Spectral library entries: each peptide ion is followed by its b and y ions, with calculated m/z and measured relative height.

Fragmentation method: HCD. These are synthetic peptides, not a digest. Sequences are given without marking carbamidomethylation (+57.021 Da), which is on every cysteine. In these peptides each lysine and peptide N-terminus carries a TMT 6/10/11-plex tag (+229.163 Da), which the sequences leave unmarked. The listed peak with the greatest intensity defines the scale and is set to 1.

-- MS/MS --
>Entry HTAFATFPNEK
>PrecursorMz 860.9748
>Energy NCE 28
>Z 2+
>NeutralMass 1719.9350
m/e;abundance;Annotation
367.229;0.600;b1+
376.276;0.400;y1+
468.277;0.200;b2+
539.314;0.400;b3+
686.382;0.400;b4+
716.414;1.000;y4+
757.419;0.400;b5+
858.467;0.200;b6+
863.482;0.400;y5+
964.530;0.200;y6+
1005.536;0.200;b7+
1035.567;0.200;y7+
1182.636;0.200;y8+
1354.720;0.200;y10+

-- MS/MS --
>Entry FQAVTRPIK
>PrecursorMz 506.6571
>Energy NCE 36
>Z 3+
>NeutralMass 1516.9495
m/e;abundance;Annotation
293.710;0.200;y3++
371.760;0.030;y4++
376.276;0.440;y1+
377.239;0.110;b1+
422.284;0.030;y5++
466.779;0.480;b6++
471.819;0.030;y6++
489.360;0.140;y2+
505.297;0.180;b2+
515.306;0.030;b7++
571.366;0.250;y8++
576.334;0.470;b3+
586.413;1.000;y3+
675.403;0.310;b4+
776.450;0.120;b5+
843.561;0.020;y5+
942.630;0.030;y6+
1013.667;0.030;y7+

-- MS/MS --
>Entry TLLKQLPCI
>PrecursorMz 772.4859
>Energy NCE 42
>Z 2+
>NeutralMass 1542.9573
m/e;abundance;Annotation
292.133;0.330;y2+
331.218;0.400;b1+
389.185;0.340;y3+
444.302;0.490;b2+
457.826;0.630;b4++
502.269;0.030;y4+
521.855;1.000;b5++
557.386;0.390;b3+
578.397;0.300;b6++
706.939;0.020;b8++
914.644;0.160;b4+
987.586;0.030;y6+
1042.703;0.140;b5+
1100.670;0.030;y7+
1155.786;0.030;b6+

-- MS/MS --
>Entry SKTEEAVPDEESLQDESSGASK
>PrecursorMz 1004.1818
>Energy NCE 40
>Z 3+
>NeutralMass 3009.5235
m/e;abundance;Annotation
317.202;0.020;b1+
337.734;0.030;b2++
376.276;0.280;y1+
388.258;0.020;b3++
452.779;0.140;b4++
463.308;0.280;y2+
517.300;0.820;b5++
534.345;0.120;y3+
552.819;1.000;b6++
591.366;0.250;y4+
602.353;0.520;b7++
674.460;0.060;b2+
678.398;0.230;y5+
708.393;0.230;b9++
765.430;0.330;y6+
772.914;0.080;b10++
775.508;0.030;b3+
837.435;0.080;b11++
880.951;0.050;b12++
894.473;0.270;y7+
904.550;0.130;b4+
1009.500;0.250;y8+
1033.593;0.460;b5+
1104.630;0.660;b6+
1137.558;0.150;y9+
1203.698;0.450;b7+
1250.643;0.050;y10+
1337.675;0.050;y11+

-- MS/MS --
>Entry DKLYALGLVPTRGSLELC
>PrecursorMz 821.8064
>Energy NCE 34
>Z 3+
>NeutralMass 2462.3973
m/e;abundance;Annotation
179.048;0.380;y1+
292.133;0.120;y2+
345.197;0.120;b1+
351.731;0.080;b2++
408.273;0.160;b3++
489.805;0.560;b4++
516.761;0.030;y9++
525.323;0.650;b5++
581.865;0.400;b6++
610.376;1.000;b7++
666.918;0.570;b8++
702.455;0.050;b2+
716.452;0.330;b9++
815.539;0.030;b3+
893.553;0.030;b12++
935.461;0.020;y8+
965.580;0.030;b14++
978.602;0.040;b4+
1022.122;0.040;b15++
1032.514;0.540;y9+
1049.640;0.050;b5+
1060.111;0.050;y17++
1086.643;0.250;b16++
1131.583;0.150;y10+
1143.185;0.050;b17++
1162.724;0.030;b6+
1219.745;0.050;b7+
1244.667;0.050;y11+
1301.688;0.200;y12+
1332.829;0.040;b8+
1414.772;0.080;y13+
1431.898;0.020;b9+
1485.809;0.060;y14+
1648.873;0.030;y15+

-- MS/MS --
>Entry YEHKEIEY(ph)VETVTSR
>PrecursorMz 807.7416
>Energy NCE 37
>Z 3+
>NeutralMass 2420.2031
m/e;abundance;Annotation
175.119;1.000;y1+
262.151;0.200;y2+
363.199;0.320;y3+
393.234;0.350;b1+
462.267;0.210;y4+
508.800;0.370;b4++
522.276;0.470;b2+
563.315;0.520;y5+
573.321;0.820;b5++
629.863;0.340;b6++
659.335;0.200;b3+
692.357;0.150;y6+
694.385;0.450;b7++
791.426;0.150;y7+
815.900;0.500;b8++
865.434;0.220;b9++
929.955;0.180;b10++
950.474;0.150;y13++
980.479;0.140;b11++
1163.498;0.180;y9+
1276.582;0.140;y10+

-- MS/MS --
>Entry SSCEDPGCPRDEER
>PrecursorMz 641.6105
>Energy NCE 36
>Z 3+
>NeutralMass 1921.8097
m/e;abundance;Annotation
175.119;0.050;y1+
304.162;0.090;y2+
317.202;0.020;b1+
401.196;0.010;y6++
404.234;0.010;b2+
433.204;0.040;y3+
558.249;1.000;y9++
564.265;0.020;b3+
693.307;0.030;b4+
745.814;0.020;b11++
808.334;0.440;b5+
810.335;0.030;b12++
874.856;0.020;b13++

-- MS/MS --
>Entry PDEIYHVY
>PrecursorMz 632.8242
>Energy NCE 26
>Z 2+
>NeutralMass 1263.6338
m/e;abundance;Annotation
182.081;0.010;y1+
281.150;0.040;y2+
418.208;0.050;y3+
442.250;0.030;b2+
492.753;1.000;b6++
542.287;0.450;b7++
571.292;0.040;b3+
581.272;0.010;y4+
684.377;0.130;b4+
823.398;0.020;y6+
847.440;0.580;b5+
984.499;0.130;b6+

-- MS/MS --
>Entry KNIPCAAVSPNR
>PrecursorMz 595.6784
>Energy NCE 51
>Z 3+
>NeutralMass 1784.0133
m/e;abundance;Annotation
175.119;0.840;y1+
193.611;0.010;y3++
289.162;0.050;y2+
294.218;0.550;b1++
351.239;1.000;b2++
386.215;0.320;y3+
407.781;0.500;b3++
456.308;0.060;b4++
473.247;0.240;y4+
536.323;0.370;b5++
571.841;0.110;b6++
572.315;0.140;y5+
587.428;0.260;b1+
607.360;0.040;b7++
643.352;0.130;y6+
701.471;0.360;b2+
714.389;0.140;y7+
814.555;0.060;b3+
874.420;0.120;y8+
971.473;0.160;y9+

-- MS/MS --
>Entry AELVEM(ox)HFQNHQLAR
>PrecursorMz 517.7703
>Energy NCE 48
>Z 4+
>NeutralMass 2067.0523
m/e;abundance;Annotation
175.119;0.280;y1+
246.156;0.110;y2+
301.207;0.240;b1+
312.682;0.030;y5++
359.240;0.170;y3+
430.250;1.000;b2+
487.299;0.180;y4+
543.334;0.500;b3+
624.358;0.070;y5+
642.402;0.180;b4+
738.401;0.070;y6+
771.445;0.150;b5+
866.459;0.060;y7+
918.480;0.020;b6+
1013.528;0.070;y8+

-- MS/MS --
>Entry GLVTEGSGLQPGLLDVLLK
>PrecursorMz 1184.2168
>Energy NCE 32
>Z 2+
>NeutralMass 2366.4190
m/e;abundance;Annotation
287.192;0.080;b1+
376.276;0.480;y1+
400.276;0.280;b2+
489.360;0.320;y2+
499.344;0.380;b3+
598.894;0.010;y9++
600.392;0.190;b4+
602.444;0.280;y3+
701.512;0.390;y4+
729.434;0.340;b5+
786.456;0.140;b6+
816.539;0.170;y5+
873.488;0.190;b7+
929.623;0.130;y6+
930.509;0.230;b8+
1042.707;0.040;y7+
1043.593;0.420;b9+
1099.729;0.070;y8+
1171.652;1.000;b10+
1196.782;0.920;y9+
1324.840;0.110;y10+
1437.924;0.040;y11+
1438.810;0.090;b13+
1494.946;0.080;y12+
1551.894;0.050;b14+
1581.978;0.060;y13+
1638.999;0.130;y14+
1666.921;0.140;b15+
1765.990;0.050;b16+
1768.042;0.040;y15+
1869.089;0.080;y16+
1879.074;0.050;b17+
1968.158;0.020;y17+
1992.158;0.040;b18+

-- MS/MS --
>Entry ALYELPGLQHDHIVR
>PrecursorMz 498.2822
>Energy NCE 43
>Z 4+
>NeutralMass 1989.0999
m/e;abundance;Annotation
175.119;0.350;y1+
262.669;0.040;y4++
274.187;0.150;y2+
301.207;0.560;b1+
320.182;0.020;y5++
387.271;0.130;y3+
388.712;0.150;y6++
391.216;0.030;y10+++
414.291;1.000;b2+
452.741;0.030;y7++
509.283;0.050;y8++
524.330;0.710;y4+
537.794;0.170;y9++
577.355;0.760;b3+
586.320;0.180;y10++
639.357;0.300;y5+
706.397;0.980;b4+
776.416;0.340;y6+
819.481;0.040;b5+
904.475;0.140;y7+
1074.580;0.050;y9+

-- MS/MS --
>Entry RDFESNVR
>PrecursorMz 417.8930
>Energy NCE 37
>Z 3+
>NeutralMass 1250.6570
m/e;abundance;Annotation
175.119;0.840;y1+
193.639;0.190;b1++
251.153;0.670;b2++
274.187;0.190;y2+
324.687;0.060;b3++
386.271;0.040;b1+
388.230;0.260;y3+
389.208;0.250;b4++
432.724;0.300;b5++
475.262;1.000;y4+
489.746;0.860;b6++
501.298;0.030;b2+
539.280;0.160;b7++
604.305;0.300;y5+
751.373;0.300;y6+
864.441;0.050;b5+
866.400;0.150;y7+
978.484;0.110;b6+

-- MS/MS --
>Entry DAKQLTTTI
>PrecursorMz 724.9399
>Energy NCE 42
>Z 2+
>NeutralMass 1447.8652
m/e;abundance;Annotation
132.102;0.050;y1+
233.150;0.160;y2+
345.197;0.500;b1+
416.234;0.180;b2+
451.279;1.000;b4++
507.821;0.660;b5++
558.345;0.530;b6++
608.869;0.230;b7++
659.393;0.080;b8++
773.492;0.110;b3+
901.551;0.130;b4+
1014.635;0.050;b5+
1033.646;0.040;y7+
1104.683;0.040;y8+
1115.682;0.030;b6+